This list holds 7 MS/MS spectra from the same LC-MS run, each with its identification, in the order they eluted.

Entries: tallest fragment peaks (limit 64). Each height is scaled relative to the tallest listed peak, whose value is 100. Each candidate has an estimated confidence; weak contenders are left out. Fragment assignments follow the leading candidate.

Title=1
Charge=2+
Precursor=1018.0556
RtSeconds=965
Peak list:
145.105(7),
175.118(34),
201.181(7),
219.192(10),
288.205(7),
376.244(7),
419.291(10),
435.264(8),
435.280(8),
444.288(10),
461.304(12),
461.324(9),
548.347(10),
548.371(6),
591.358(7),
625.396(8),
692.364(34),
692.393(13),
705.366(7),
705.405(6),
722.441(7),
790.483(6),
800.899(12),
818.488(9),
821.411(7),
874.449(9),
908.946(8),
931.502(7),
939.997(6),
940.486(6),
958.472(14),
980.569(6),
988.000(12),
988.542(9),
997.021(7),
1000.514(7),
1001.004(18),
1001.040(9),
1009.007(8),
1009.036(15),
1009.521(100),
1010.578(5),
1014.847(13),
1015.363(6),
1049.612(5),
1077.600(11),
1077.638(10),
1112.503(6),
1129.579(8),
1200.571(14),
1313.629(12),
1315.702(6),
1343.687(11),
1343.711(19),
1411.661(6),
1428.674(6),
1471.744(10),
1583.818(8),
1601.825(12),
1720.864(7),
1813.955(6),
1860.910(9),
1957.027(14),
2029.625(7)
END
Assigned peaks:
175.12 y1
288.21 y2
435.26 y3
692.36 y5
821.41 y6
958.47 y7
1200.57 y10
1077.60 b7
1343.71 b9
1471.74 b10
800.90 b11++
874.45 b12++
1112.50 y9-NH3
591.36 b2-NH3
705.41 b3-NH3
818.49 b4-NH3
1583.82 b11-NH3
1049.61 a7
1009.04 precursor-H2O++
1009.52 precursor-NH3++
Likeliest peptide: [iTRAQ8plex]-RFNLAGNHEQEFLR (0.99)
PTMs: an iTRAQ 8-plex tag on the N-terminus; Theoretical neutral mass: 2034.0702 Da; Share of listed intensity explained: 47%; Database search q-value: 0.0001; Observed mass: 2034.097 Da; Order taken from the database: R1-L4, A5-N7

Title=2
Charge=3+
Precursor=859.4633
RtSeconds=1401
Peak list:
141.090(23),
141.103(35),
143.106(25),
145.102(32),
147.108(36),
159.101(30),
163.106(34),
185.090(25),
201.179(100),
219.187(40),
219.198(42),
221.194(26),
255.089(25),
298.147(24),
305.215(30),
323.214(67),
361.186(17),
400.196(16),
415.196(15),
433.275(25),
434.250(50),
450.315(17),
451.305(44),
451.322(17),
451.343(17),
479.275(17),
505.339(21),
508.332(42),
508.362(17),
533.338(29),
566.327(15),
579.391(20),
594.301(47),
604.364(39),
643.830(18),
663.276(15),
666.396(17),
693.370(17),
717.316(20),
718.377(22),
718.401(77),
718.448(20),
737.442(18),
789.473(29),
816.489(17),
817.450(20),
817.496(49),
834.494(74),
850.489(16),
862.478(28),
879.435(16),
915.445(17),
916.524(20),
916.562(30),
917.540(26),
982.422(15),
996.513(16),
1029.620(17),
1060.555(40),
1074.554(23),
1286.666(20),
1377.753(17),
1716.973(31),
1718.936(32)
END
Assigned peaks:
451.32 y1
508.33 y2
666.40 y4
737.44 y5
834.49 y6
434.25 b1
604.36 b3
718.40 b4
916.52 b6
1029.62 b7
816.49 y6-H2O
505.34 a2
Likeliest peptide: [iTRAQ8plex]-EVANVVIDADADPEPASAGK[iTRAQ8plex] (0.99)
PTMs: an iTRAQ 8-plex tag on the N-terminus and an iTRAQ 8-plex tag on K20; Theoretical neutral mass: 2575.3591 Da; Share of listed intensity explained: 22%; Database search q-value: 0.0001; Observed mass: 2575.368 Da; Order taken from the database: V2-A3, D8-E14, S17-A18

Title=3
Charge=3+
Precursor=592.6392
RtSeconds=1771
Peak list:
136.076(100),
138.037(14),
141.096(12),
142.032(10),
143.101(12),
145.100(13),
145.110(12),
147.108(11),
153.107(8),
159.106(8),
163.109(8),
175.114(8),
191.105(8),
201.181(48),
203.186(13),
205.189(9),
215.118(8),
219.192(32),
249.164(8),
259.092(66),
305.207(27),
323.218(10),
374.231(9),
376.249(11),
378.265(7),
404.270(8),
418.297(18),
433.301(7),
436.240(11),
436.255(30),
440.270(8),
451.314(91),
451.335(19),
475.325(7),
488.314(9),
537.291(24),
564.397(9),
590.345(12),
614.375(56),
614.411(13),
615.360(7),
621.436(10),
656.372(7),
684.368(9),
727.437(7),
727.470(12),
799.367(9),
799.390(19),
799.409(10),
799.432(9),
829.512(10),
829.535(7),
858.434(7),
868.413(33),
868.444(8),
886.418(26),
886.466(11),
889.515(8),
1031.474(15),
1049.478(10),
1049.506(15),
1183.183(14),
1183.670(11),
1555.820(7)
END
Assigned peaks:
451.31 y1
614.38 y2
727.47 y3
436.26 b1
537.29 b2
684.37 b3
799.39 b4
886.42 b5
1049.48 b6
433.30 y1-H2O
868.41 b5-H2O
1031.47 b6-H2O
656.37 a3
136.08 imm. Y
Likeliest peptide: [iTRAQ8plex]-MTFDSYLYK[iTRAQ8plex] (0.99)
PTMs: an iTRAQ 8-plex tag on the N-terminus and an iTRAQ 8-plex tag on K9; Theoretical neutral mass: 1774.9425 Da; Share of listed intensity explained: 41%; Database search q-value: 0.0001; Observed mass: 1774.896 Da; Order taken from the database: none

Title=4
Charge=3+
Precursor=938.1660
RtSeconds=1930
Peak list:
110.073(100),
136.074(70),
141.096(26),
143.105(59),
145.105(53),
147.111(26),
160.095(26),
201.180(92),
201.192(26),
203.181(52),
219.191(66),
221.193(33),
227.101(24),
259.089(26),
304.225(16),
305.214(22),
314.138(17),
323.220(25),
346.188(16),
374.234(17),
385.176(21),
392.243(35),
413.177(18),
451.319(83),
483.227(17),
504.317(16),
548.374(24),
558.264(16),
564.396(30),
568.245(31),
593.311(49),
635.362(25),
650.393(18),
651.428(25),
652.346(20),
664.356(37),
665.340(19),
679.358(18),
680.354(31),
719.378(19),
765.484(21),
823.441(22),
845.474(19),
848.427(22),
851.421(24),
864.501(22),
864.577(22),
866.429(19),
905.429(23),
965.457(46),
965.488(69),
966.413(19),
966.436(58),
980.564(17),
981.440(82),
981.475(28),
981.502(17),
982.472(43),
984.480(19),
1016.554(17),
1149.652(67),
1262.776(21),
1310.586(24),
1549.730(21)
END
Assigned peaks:
451.32 y1
564.40 y2
651.43 y3
765.48 y4
1262.78 y9
392.24 b1
593.31 b3
664.36 b4
965.46 b6
374.23 y4-H2O++
110.07 imm. H
136.07 imm. Y
305.21 intact tag
Likeliest peptide: [iTRAQ8plex]-SSNAWDPSYTHIGIDVNSIK[iTRAQ8plex] (0.90)
PTMs: an iTRAQ 8-plex tag on the N-terminus and an iTRAQ 8-plex tag on K20; Theoretical neutral mass: 2811.4653 Da; Share of listed intensity explained: 27%; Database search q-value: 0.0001; Observed mass: 2811.476 Da; Order taken from the database: S2-N3, W5-D6, P7-H11, I12-V16

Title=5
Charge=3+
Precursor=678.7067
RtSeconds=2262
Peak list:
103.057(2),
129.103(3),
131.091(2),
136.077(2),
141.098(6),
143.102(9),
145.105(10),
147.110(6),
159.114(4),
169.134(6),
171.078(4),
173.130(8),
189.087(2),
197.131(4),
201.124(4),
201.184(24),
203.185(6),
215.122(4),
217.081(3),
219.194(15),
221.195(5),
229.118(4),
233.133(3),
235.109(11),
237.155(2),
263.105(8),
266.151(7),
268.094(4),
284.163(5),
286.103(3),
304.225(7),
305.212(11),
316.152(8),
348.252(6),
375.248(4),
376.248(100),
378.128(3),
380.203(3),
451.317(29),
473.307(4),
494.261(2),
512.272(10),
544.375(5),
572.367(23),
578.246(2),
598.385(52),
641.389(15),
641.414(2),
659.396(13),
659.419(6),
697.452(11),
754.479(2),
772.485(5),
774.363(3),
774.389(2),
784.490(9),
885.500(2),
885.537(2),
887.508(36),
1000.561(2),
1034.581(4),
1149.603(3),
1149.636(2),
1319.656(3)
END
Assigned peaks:
451.32 y1
598.39 y2
697.45 y3
784.49 y4
885.54 y5
1000.56 y6
376.25 b1
473.31 b2
572.37 b3
659.40 b4
772.49 b5
887.51 b6
1034.58 b7
1149.60 b8
641.39 b4-H2O
754.48 b5-H2O
1319.66 b10-H2O
348.25 a1
544.38 a3
171.08 internal TS-H2O
173.13 internal SL-CO
189.09 internal TS
201.12 internal SL
217.08 internal DT
229.12 internal LD
316.15 internal SLD
378.13 internal DFD
512.27 internal PVSLD
305.21 intact tag
Likeliest peptide: [iTRAQ8plex]-APVSLDFDTSVFK[iTRAQ8plex] (0.99)
PTMs: an iTRAQ 8-plex tag on the N-terminus and an iTRAQ 8-plex tag on K13; Theoretical neutral mass: 2033.1295 Da; Share of listed intensity explained: 67%; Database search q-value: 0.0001; Observed mass: 2033.098 Da; Order taken from the database: none

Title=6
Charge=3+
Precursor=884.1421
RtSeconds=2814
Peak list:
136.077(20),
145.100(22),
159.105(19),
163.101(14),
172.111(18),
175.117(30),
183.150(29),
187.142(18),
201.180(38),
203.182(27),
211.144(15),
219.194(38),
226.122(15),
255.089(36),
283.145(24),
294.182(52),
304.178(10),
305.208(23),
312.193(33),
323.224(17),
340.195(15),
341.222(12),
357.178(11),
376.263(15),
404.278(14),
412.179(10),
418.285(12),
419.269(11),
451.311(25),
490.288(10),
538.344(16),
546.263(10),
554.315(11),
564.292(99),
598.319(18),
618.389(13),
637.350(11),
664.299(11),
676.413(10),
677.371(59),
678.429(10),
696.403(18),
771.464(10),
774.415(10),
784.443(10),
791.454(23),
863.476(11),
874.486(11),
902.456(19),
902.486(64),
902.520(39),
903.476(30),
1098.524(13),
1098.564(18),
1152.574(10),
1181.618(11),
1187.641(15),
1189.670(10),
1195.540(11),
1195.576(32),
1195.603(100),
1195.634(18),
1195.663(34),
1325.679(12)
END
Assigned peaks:
175.12 y1
784.44 y6
1098.56 y9
1195.60 y10
598.32 y10++
564.29 b3
677.37 b4
774.42 b5
902.49 b6
1195.66 b9-H2O
874.49 a6
294.18 internal PIT-H2O
312.19 internal PIT
412.18 internal EPGQ
554.32 internal PITLE
Likeliest peptide: [iTRAQ8plex]-SGDLPQPITLEPGQEFTFTIR (0.90)
PTMs: an iTRAQ 8-plex tag on the N-terminus; Theoretical neutral mass: 2649.3957 Da; Share of listed intensity explained: 39%; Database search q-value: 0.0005; Observed mass: 2649.404 Da; Order taken from the database: S1-D3, P7-E11, G13-E15, F16-I20

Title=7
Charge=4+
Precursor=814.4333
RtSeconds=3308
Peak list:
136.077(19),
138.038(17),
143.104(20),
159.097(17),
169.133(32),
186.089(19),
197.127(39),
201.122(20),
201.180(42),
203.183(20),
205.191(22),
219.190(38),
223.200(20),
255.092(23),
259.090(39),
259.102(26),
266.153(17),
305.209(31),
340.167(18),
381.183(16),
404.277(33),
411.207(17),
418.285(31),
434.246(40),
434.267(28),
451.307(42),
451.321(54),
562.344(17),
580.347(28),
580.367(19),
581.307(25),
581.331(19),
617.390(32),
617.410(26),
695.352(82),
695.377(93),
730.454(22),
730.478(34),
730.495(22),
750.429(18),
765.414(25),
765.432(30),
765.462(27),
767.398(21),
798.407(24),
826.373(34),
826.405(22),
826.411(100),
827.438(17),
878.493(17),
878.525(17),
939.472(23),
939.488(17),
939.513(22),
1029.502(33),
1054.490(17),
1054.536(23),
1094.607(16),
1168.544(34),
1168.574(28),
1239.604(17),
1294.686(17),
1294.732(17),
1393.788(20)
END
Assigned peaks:
451.32 y1
580.37 y2
765.43 y4
878.53 y5
1094.61 y7
1294.73 y9
1393.79 y10
581.33 b2
695.38 b3
826.41 b4
939.49 b5
1054.54 b6
1168.57 b8
1239.60 b9
562.34 y2-H2O
186.09 internal GGA
340.17 internal AGNP
Likeliest peptide: [iTRAQ8plex]-EFNMIDGGAAAGNPVLVSLSELGQEK[iTRAQ8plex] (0.99)
PTMs: an iTRAQ 8-plex tag on the N-terminus and an iTRAQ 8-plex tag on K26; Theoretical neutral mass: 3253.7114 Da; Share of listed intensity explained: 25%; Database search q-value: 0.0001; Observed mass: 3253.704 Da; Order taken from the database: E1-F2, A10-L16, S18-L19, S20-E21, G23-Q24

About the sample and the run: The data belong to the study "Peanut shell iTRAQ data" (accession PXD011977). Sampled organism(s): Arachis hypogaea. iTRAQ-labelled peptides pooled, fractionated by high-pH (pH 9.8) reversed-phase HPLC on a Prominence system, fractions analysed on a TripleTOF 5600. Conditions of this sample: run type: fraction series; material: shell; extract: high-pH reversed-phase peptide fraction; itraq channels: mixed treatment conditions. The proteins were cleaved with trypsin. Acquisition was done on TripleTOF 5600.